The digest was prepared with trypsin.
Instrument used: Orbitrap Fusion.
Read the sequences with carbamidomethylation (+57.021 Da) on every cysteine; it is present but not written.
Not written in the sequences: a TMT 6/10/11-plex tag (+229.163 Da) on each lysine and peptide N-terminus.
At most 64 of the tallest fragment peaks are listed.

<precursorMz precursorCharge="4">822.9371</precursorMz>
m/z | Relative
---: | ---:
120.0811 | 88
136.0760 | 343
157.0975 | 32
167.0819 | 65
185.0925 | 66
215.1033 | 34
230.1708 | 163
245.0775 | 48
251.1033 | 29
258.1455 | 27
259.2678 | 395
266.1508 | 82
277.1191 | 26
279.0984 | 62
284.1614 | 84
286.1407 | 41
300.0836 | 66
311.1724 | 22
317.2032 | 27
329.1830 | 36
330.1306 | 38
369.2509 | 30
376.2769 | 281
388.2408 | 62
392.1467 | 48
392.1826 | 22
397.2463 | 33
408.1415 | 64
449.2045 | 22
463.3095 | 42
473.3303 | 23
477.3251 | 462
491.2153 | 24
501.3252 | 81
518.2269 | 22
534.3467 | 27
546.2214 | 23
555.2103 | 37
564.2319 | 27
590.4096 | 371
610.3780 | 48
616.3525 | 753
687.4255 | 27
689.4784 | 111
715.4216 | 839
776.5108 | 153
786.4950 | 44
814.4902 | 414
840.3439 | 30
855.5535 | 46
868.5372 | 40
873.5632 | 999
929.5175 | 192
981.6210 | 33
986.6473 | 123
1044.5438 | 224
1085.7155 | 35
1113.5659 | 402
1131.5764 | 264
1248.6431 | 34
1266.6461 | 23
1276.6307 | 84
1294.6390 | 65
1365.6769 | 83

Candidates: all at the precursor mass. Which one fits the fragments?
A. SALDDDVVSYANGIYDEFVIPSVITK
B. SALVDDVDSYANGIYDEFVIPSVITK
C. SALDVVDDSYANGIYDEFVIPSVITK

Answer: C

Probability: 0.99
Marked peaks: F immonium at 120.0811 | Y immonium at 136.0760 | internal PS-CO at 157.0975 | internal PS-H2O at 167.0819 | internal PS at 185.0925 | internal DV at 215.1033 | cleaved tag at 230.1708 | internal DE at 245.0775 | internal SY at 251.1033 | internal PSV-H2O at 266.1508 | internal EF at 277.1191 | internal YD at 279.0984 | internal PSV at 284.1614 | b1 at 317.2032 | internal VDD at 330.1306 | y1 at 376.2769 | b2 at 388.2408 | internal DEF at 392.1467 | internal IYD at 392.1826 | internal VIPS at 397.2463 | internal YDE at 408.1415 | internal GIYD at 449.2045 | a3 at 473.3303 | y2 at 477.3251 | internal DEFV at 491.2153 | b3 at 501.3252 | internal YDEF at 555.2103 | y3 at 590.4096 | b4 at 616.3525 | a5 at 687.4255 | y4 at 689.4784 | b5 at 715.4216 | y5 at 776.5108 | a6 at 786.4950 | b6 at 814.4902 | y6-H2O at 855.5535 | y6 at 873.5632 | b7 at 929.5175 | y7 at 986.6473 | b8 at 1044.5438 | y8 at 1085.7155 | b9-H2O at 1113.5659 | b9 at 1131.5764 | a10 at 1266.6461 | b10-H2O at 1276.6307 | b10 at 1294.6390 | b11 at 1365.6769